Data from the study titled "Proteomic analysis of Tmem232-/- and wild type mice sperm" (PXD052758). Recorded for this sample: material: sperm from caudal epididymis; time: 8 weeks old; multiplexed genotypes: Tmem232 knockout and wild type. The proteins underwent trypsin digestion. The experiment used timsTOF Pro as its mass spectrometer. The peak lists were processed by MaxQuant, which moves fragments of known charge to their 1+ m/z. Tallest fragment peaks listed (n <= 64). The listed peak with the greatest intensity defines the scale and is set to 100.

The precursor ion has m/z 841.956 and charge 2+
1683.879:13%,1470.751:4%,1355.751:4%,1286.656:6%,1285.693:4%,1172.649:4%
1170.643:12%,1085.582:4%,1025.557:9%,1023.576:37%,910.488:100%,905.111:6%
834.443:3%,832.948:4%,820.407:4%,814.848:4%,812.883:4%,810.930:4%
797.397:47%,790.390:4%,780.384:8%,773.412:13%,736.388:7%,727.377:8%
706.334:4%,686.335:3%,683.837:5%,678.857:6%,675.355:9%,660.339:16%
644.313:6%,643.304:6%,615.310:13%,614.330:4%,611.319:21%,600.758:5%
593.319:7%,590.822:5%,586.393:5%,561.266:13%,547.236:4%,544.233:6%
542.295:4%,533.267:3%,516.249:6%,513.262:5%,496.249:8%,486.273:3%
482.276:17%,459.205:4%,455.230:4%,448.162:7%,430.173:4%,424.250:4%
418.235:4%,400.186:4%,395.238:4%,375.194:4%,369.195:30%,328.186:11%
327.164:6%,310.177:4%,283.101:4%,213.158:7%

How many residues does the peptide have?
14 residues in total.

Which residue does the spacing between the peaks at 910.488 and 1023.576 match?
The gap amounts to 113.088; the matching residue is leucine or isoleucine (L/I) at residue mass 113.084.

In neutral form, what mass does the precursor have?
1681.897 Da, which is the difference m/z − 1.00728 multiplied by 2.

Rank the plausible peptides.
  IVDANFILWEIHGR	confident, 99%

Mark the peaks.
213.16 = b2; 310.18 = b3-H2O; 328.19 = b3; 369.20 = y3; 482.28 = y4; 496.25 = b5-NH3; 513.26 = b5; 542.30 = int ILWE; 593.32 = y5-H2O; 611.32 = y5; 643.30 = b6-NH3; 660.34 = b6; 727.38 = y12-NH3^2; 773.41 = b7; 780.38 = y6-NH3; 797.40 = y6; 832.95 = p-H2O^2; 910.49 = y7; 1023.58 = y8; 1170.64 = y9; 1470.75 = y12

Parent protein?
Cation channel sperm-associated auxiliary subunit epsilon (Catspere, P0DP43), residues 811 to 824 (shared; other genes: 2).

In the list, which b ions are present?
b2, b3, b5, b6 and b7.

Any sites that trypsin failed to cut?
Missed cleavages: none.

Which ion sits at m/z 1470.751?
The peak at m/z 1470.751 is the ion y12, which here means the last 12 residues (DANFILWEIHGR), charge 1+.